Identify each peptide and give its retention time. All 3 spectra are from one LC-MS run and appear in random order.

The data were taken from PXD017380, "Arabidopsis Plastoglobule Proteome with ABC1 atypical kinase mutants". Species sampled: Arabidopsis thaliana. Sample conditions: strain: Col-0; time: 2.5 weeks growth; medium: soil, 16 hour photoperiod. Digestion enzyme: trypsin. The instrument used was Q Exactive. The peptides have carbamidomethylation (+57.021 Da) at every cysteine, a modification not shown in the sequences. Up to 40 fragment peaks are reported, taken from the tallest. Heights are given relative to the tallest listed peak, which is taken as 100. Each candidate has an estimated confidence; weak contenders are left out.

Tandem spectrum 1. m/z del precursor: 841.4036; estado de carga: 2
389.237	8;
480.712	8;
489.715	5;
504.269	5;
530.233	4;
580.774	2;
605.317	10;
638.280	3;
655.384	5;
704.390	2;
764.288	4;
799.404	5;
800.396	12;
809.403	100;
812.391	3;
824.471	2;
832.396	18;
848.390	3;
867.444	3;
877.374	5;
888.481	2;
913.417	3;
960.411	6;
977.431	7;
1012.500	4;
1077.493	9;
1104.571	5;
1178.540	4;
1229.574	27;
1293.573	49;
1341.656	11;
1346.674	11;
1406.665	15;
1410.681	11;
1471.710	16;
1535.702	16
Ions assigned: 389.237: y3, 480.712: b8-H2O(2+), 489.715: b8(2+), 504.269: y4, 530.233: b9-H2O(2+), 580.774: b10-H2O(2+), 605.317: y5, 638.280: b11-H2O(2+), 704.390: y6, 764.288: b6, 809.403: parent-CH4SO(2+), 832.396: parent-H2O(2+), 877.374: b7, 960.411: b8-H2O, 1077.493: b9, 1178.540: b10, 1229.574: b11-CH4SO, 1293.573: b11, 1346.674: y12-CH4SO, 1406.665: b12, 1410.681: y12, 1535.702: b13
Call: RN(deam)DTM(ox)ELTVTDIEK
Certainty: confident
RT: 31.1 min

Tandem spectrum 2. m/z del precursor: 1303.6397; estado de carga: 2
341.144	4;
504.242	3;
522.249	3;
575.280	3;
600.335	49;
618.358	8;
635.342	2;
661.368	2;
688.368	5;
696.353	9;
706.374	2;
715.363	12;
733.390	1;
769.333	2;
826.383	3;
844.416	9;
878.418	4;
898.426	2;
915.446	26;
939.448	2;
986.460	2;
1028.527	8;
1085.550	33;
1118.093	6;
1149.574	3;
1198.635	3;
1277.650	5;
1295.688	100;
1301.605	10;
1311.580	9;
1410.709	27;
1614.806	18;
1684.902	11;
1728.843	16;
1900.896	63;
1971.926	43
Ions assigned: 341.144: internal-PEN, 504.242: b5-H2O, 522.249: b5, 600.335: y5, 635.342: b6, 688.368: b7-H2O, 706.374: b7, 715.363: y6, 826.383: y7-H2O, 844.416: y7, 878.418: b9, 898.426: y8-NH3, 915.446: y8, 986.460: y19(2+), 1028.527: y9, 1085.550: y10, 1198.635: y11, 1295.688: y12, 1311.580: b13, 1410.709: y13, 1614.806: y15, 1728.843: y16, 1900.896: y18, 1971.926: y19
Call: YLTGSLAGDNGFDPLGLAEDPENLK
Certainty: confident
RT: 44.2 min

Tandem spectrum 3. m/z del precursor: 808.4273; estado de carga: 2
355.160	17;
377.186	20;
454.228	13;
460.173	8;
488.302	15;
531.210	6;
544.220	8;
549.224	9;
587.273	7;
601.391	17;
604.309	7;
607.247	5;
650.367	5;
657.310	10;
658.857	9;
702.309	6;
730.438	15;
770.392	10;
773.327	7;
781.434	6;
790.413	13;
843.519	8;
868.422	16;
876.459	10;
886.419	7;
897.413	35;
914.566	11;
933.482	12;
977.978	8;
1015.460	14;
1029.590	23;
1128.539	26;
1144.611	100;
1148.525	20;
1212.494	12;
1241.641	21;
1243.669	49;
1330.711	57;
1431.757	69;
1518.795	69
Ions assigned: 355.160: b4-H2O, 454.228: b5-H2O, 488.302: y4, 587.273: b6, 601.391: y5, 730.438: y6, 773.327: b8, 843.519: y7, 886.419: b9, 914.566: y8, 1015.460: b10, 1029.590: y9, 1128.539: b11, 1144.611: y10, 1241.641: b12, 1243.669: y11, 1330.711: y12, 1431.757: y13, 1518.795: y14
Call: PSTSVDDALELLVEK
Certainty: confident
RT: 42.9 min